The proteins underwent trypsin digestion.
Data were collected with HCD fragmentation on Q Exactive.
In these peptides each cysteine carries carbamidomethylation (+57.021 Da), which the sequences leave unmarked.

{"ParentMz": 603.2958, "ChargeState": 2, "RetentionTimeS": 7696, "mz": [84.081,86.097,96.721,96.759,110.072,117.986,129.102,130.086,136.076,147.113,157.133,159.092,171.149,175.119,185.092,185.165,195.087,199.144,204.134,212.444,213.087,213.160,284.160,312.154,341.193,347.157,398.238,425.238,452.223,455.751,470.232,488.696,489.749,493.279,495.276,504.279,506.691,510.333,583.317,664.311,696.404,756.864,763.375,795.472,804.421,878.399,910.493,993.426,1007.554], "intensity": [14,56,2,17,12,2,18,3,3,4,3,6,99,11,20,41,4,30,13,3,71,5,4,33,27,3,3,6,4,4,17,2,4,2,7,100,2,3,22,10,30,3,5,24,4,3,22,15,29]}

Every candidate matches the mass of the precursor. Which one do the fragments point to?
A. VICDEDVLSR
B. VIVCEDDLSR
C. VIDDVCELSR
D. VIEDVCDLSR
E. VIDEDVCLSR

Option C: VIDDVCELSR. Matches among the b and y ions: 3 for A, 3 for B, 7 for C, 3 for D and 4 for E.

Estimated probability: 99%
Matched peaks:
| m/z | ion |
|---|---|
| 504.279 | y4 |
| 86.097 | imm(L/I) |
| 185.165 | a2 |
| 993.426 | y8 |
| 175.119 | y1 |
| 664.311 | y5 |
| 213.160 | b2 |
| 763.375 | y6 |
| 878.399 | y7 |
| 488.696 | y8-17(2+) |
Probably co-isolated: VVPDVLLEHGK, charge 2, m/z 603.35; its peaks: y1 147.113, b2 199.144, y2 204.134, y3 341.193, y4 470.232, y5 583.317, y6 696.404, y7 795.472, y8 910.493, y9 1007.554